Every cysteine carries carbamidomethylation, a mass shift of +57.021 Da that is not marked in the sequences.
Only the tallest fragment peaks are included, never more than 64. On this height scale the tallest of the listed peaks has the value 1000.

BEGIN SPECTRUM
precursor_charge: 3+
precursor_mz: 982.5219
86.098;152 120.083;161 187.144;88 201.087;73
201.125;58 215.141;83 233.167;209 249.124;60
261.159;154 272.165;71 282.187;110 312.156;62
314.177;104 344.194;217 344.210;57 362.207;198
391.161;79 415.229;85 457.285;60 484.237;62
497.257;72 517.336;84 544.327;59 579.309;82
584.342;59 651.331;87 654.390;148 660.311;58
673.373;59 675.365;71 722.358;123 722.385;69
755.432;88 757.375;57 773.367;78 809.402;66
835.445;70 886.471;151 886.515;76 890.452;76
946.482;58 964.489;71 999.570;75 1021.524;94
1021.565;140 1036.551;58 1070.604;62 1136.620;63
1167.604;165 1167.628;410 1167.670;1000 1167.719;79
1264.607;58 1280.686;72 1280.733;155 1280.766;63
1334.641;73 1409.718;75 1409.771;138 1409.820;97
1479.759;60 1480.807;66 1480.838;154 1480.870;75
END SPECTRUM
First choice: LFTLAESLGGFESLAELPAIMTHASVLK, probability 0.99
Modified residues: none
Monoisotopic mass: 2944.5620 Da
Mass error: -6.1 ppm
Protein match: Cystathionine gamma-lyase (CTH, P32929)
Position in protein: 334-361
Taxon: Homo sapiens
Measured neutral mass: 2944.544 Da
Order not shown by the fragments: L1-F2, L4-E6, S7-F11, E12-L14, A24-K28
Peak identities:
- 517.336: y5
- 654.390: y6
- 755.432: y7
- 886.471: y8
- 999.570: y9
- 1070.604: y10
- 1167.670: y11
- 584.342: y11++
- 1280.733: y12
- 1409.771: y13
- 1480.807: y14
- 261.159: b2
- 362.207: b3
- 675.365: b6
- 1136.620: b11
- 215.141: y4-NH3++
- 344.194: b3-H2O
- 457.285: b4-H2O
- 1334.641: b13-H2O
- 233.167: a2
- 201.087: int. AE
- 201.125: int. SL
- 249.124: int. FT
- 391.161: int. GGFE
- 651.331: int. PAIMTH
- 86.098: L/I immonium
- 120.083: F immonium

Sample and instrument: Sample species: Homo sapiens. Conditions of this sample: material: induced pluripotent stem cells; strain: 32R1-P32. Cleavage enzyme: trypsin. Spectrometer: TripleTOF 5600.